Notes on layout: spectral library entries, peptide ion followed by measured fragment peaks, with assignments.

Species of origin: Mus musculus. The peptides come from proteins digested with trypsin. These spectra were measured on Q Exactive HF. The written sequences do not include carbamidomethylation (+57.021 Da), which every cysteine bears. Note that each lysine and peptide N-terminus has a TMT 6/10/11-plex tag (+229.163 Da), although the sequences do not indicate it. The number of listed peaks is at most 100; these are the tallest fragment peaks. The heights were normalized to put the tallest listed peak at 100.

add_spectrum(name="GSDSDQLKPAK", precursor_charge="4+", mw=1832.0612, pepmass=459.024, mzs=np.array([100.113, 101.072, 102.056, 110.072, 112.087, 115.087, 116.071, 120.081, 133.061, 136.076, 141.103, 143.118, 157.061, 158.093, 173.150, 175.119, 176.160, 186.153, 188.160, 196.145, 197.129, 214.155, 226.083, 229.167, 230.171, 244.093, 247.197, 248.181, 257.140, 272.687, 273.213, 285.135, 287.192, 288.203, 295.151, 301.244, 313.244, 329.239, 330.270, 337.153, 343.255, 344.741, 346.229, 356.213, 358.739, 359.214, 374.225, 376.276, 386.261, 391.250, 400.277, 409.263, 417.267, 423.260, 433.297, 442.220, 447.314, 451.315, 457.298, 471.351, 472.298, 473.256, 473.329, 475.345, 489.252, 489.361, 505.321, 507.858, 528.334, 543.367, 544.367, 548.289, 554.388, 558.274, 571.888, 576.283, 580.367, 582.382, 593.310, 602.445, 605.356, 619.326, 631.361, 657.377, 660.393, 673.302, 688.387, 690.313, 690.398, 691.311, 708.337, 744.499, 747.505, 758.468, 759.395, 759.466, 761.474, 791.377, 801.358, 819.370]), intensities=np.array([1, 6, 3, 21, 2, 2, 1, 2, 3, 1, 3, 2, 2, 3, 3, 17, 3, 3, 4, 2, 6, 2, 2, 4, 100, 2, 2, 2, 2, 6, 2, 4, 4, 2, 2, 2, 5, 3, 4, 2, 2, 7, 2, 1, 8, 2, 8, 39, 21, 2, 2, 16, 3, 8, 4, 2, 18, 12, 2, 4, 2, 3, 2, 6, 32, 6, 2, 4, 2, 2, 40, 2, 3, 13, 2, 15, 2, 2, 1, 2, 3, 3, 2, 3, 1, 2, 2, 2, 2, 26, 5, 2, 2, 2, 2, 3, 2, 5, 2, 10]), annotation=["", "imm(Q)", "", "", "", "", "", "", "", "", "", "", "", "", "", "", "", "", "", "", "", "", "", "", "cleaved tag", "", "", "", "", "y3^2", "", "", "b1", "", "", "", "", "", "", "", "", "", "a2", "b2-H2O", "", "", "b2", "y1", "", "", "", "", "", "", "", "", "y2", "y4^2", "", "", "", "", "", "", "b3", "", "", "y5^2", "", "", "y3", "a4", "", "b4-H2O", "y6^2", "b4", "", "", "", "", "", "", "", "", "", "b5-H2O", "", "", "", "b5", "", "", "", "", "", "", "", "a6", "b6-H2O", "b6"])
Probability correct: 99%

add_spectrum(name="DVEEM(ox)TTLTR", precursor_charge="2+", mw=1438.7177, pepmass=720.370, mzs=np.array([101.072, 102.056, 110.072, 112.087, 115.087, 116.071, 120.081, 141.102, 143.082, 143.118, 144.077, 155.082, 158.093, 167.081, 171.077, 173.150, 175.119, 176.160, 185.092, 186.087, 186.153, 187.144, 188.160, 195.076, 198.123, 212.066, 215.139, 220.150, 226.119, 229.167, 230.171, 242.113, 247.197, 248.180, 259.140, 268.128, 272.193, 273.213, 276.167, 283.140, 285.155, 287.192, 331.182, 331.217, 345.194, 357.139, 359.214, 372.224, 373.185, 376.276, 389.250, 392.250, 416.233, 420.245, 431.236, 433.297, 464.794, 488.256, 495.276, 504.332, 517.241, 535.272, 547.319, 569.831, 574.304, 589.360, 591.346, 592.291, 609.321, 613.818, 627.820, 660.396, 692.361, 698.359, 705.862, 711.363, 821.401, 825.423, 839.427, 849.395, 861.442, 905.471, 922.442, 932.436, 950.443, 989.455, 1007.471, 1020.494, 1023.494, 1033.481, 1051.495, 1237.583, 1238.583, 1241.585, 1264.582, 1267.602, 1281.606, 1282.610, 1284.618, 1285.620]), intensities=np.array([7, 10, 13, 8, 10, 8, 6, 4, 6, 3, 5, 8, 14, 3, 16, 8, 47, 8, 6, 5, 9, 4, 12, 3, 4, 3, 4, 4, 20, 3, 100, 3, 7, 4, 12, 5, 7, 7, 5, 3, 4, 7, 4, 3, 3, 3, 6, 4, 3, 20, 5, 15, 4, 10, 5, 3, 5, 5, 4, 3, 5, 27, 3, 7, 4, 4, 13, 9, 5, 4, 8, 3, 9, 5, 11, 4, 9, 4, 5, 19, 8, 39, 4, 5, 9, 3, 5, 10, 4, 10, 7, 3, 5, 3, 5, 6, 11, 19, 15, 15]), annotation=["", "imm(E)", "", "imm(R-NH3)", "", "", "", "", "", "", "", "", "y1-NH3", "", "", "", "y1", "", "", "", "", "", "", "", "", "", "", "", "", "", "cleaved tag", "", "", "", "y2-NH3", "", "", "", "y2", "", "", "", "", "", "b1", "", "", "y3-NH3", "", "", "y3", "", "", "", "", "", "", "", "", "", "", "", "", "", "", "", "y5", "", "", "", "", "", "", "", "", "precursor-H2O^2", "", "", "", "b5", "", "", "a6", "b6-H2O", "b6", "", "", "", "a7", "b7-H2O", "b7", "", "", "", "", "", "", "", "", ""])
Probability correct: 99%

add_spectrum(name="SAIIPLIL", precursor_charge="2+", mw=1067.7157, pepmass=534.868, mzs=np.array([102.068, 120.081, 124.081, 132.102, 133.086, 175.119, 176.160, 183.150, 188.160, 199.181, 211.145, 227.176, 230.171, 238.217, 245.186, 247.197, 261.213, 317.202, 329.239, 342.235, 360.245, 370.230, 373.236, 376.276, 387.237, 388.240, 430.289, 439.276, 473.330, 479.307, 500.324, 501.325, 586.415, 613.404, 614.409, 711.463, 796.551, 824.544]), intensities=np.array([5, 3, 3, 1, 9, 3, 1, 16, 1, 1, 16, 1, 24, 1, 6, 16, 2, 8, 3, 1, 6, 2, 5, 7, 1, 41, 1, 18, 18, 3, 3, 90, 7, 4, 100, 6, 3, 6]), annotation=["", "", "", "y1", "", "", "", "int(IP-CO)", "", "", "int(IP)", "y2-H2O", "cleaved tag", "", "y2", "", "", "b1", "", "", "a2", "b2-H2O", "", "", "", "b2", "", "", "a3", "", "", "b3", "a4", "", "b4", "b5", "a6", "b6"])
Probability correct: 99%

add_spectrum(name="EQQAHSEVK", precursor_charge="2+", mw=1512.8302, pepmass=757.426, mzs=np.array([100.113, 110.072, 143.082, 155.126, 156.123, 158.137, 159.133, 171.077, 173.150, 175.120, 175.157, 176.160, 186.153, 188.160, 200.140, 209.104, 209.165, 225.099, 227.176, 229.167, 230.171, 239.114, 240.099, 248.181, 257.125, 264.174, 331.219, 354.142, 359.214, 375.275, 376.241, 376.277, 402.219, 407.169, 416.249, 416.751, 420.201, 448.195, 453.211, 455.734, 459.278, 473.258, 475.345, 487.273, 504.300, 511.251, 530.278, 531.591, 535.227, 544.233, 563.331, 569.316, 570.308, 586.378, 587.337, 604.389, 615.331, 658.374, 663.286, 663.833, 670.357, 671.354, 673.419, 674.357, 685.368, 686.369, 691.421, 706.386, 710.362, 728.354, 742.391, 748.419, 748.914, 764.332, 795.433, 796.887, 810.474, 823.428, 828.481, 838.413, 882.467, 892.449, 899.518, 910.460, 1010.551, 1011.506, 1021.494, 1027.578, 1039.504, 1110.578, 1138.577, 1155.635, 1156.579, 1284.682, 1338.697, 1341.707, 1355.717, 1356.716, 1358.728, 1359.724]), intensities=np.array([6, 35, 4, 6, 6, 5, 4, 7, 9, 9, 3, 7, 8, 8, 4, 4, 3, 5, 12, 5, 100, 3, 4, 3, 3, 3, 25, 4, 44, 3, 4, 52, 4, 3, 4, 11, 2, 3, 5, 3, 13, 2, 33, 38, 14, 3, 6, 3, 3, 4, 4, 3, 3, 5, 27, 16, 64, 19, 3, 3, 3, 4, 3, 3, 2, 54, 50, 3, 6, 3, 3, 5, 9, 3, 18, 4, 3, 26, 32, 3, 4, 4, 20, 13, 3, 6, 6, 4, 20, 3, 11, 4, 4, 4, 6, 6, 9, 17, 13, 16]), annotation=["", "imm(H)", "", "", "", "", "", "", "", "", "", "", "", "", "", "int(AH)", "", "int(HS)", "", "", "cleaved tag", "", "", "", "int(QQ)", "", "a1", "int(HSE)", "b1", "", "", "y1", "", "", "", "", "", "", "int(HSEV)", "b6^2", "a2", "", "y2", "b2", "", "b7-H2O^2", "", "", "", "", "", "y8-H2O^2", "", "y3-H2O", "a3", "y3", "b3", "a4", "", "", "", "", "", "", "", "b4", "y4", "", "", "", "", "precursor-H2O^2", "precursor-NH3^2", "", "a5", "", "y5-H2O", "b5", "y5", "", "a6", "b6-H2O", "y6", "b6", "y7-NH3", "a7", "b7-H2O", "y7", "b7", "a8", "b8", "y8", "", "", "", "", "", "", "", ""])
Probability correct: 99%

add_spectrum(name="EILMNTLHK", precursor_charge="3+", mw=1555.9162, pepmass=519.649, mzs=np.array([100.104, 102.056, 104.053, 110.072, 111.056, 120.081, 136.076, 143.082, 153.066, 156.077, 169.134, 170.093, 171.077, 173.150, 175.119, 176.160, 181.061, 186.153, 187.144, 188.103, 188.160, 198.088, 201.088, 211.658, 216.098, 223.155, 229.167, 230.171, 234.169, 246.091, 248.166, 248.181, 251.151, 257.171, 301.244, 313.244, 329.128, 330.270, 331.218, 331.255, 338.182, 341.192, 343.255, 355.209, 356.208, 358.220, 359.213, 359.251, 375.273, 376.276, 386.259, 444.303, 471.314, 472.297, 494.315, 501.286, 513.335, 541.393, 557.387, 584.383, 585.382, 614.374, 626.419, 688.427, 716.423, 727.464, 785.445, 802.469, 830.466, 841.510, 887.492, 903.518, 913.503, 931.514, 955.538, 972.557, 1234.086]), intensities=np.array([1, 1, 24, 74, 1, 2, 2, 1, 1, 9, 3, 1, 2, 3, 1, 3, 1, 2, 5, 2, 6, 6, 1, 1, 4, 2, 2, 85, 4, 4, 4, 5, 4, 41, 1, 4, 1, 1, 15, 4, 1, 2, 2, 2, 4, 4, 63, 2, 1, 100, 6, 20, 2, 82, 7, 2, 61, 1, 9, 2, 100, 1, 11, 5, 42, 3, 3, 7, 29, 3, 5, 6, 7, 7, 1, 1, 1]), annotation=["", "imm(E)", "imm(M)", "imm(H)", "", "", "", "", "", "", "", "", "", "", "", "", "", "", "", "int(NT-CO)", "", "int(NT-H2O)", "", "", "int(NT)", "int(LH-CO)", "", "cleaved tag", "", "int(MN)", "", "", "int(LH)", "y2^2", "", "", "", "", "a1", "", "", "", "", "", "", "int(ILM)", "b1", "y1-NH3", "", "y1", "", "a2", "", "b2", "", "", "y2", "", "a3", "", "b3", "", "y3", "a4", "b4", "y4", "", "a5", "b5", "y5", "", "a6", "b6-H2O", "b6", "", "y6", ""])
Probability correct: 99%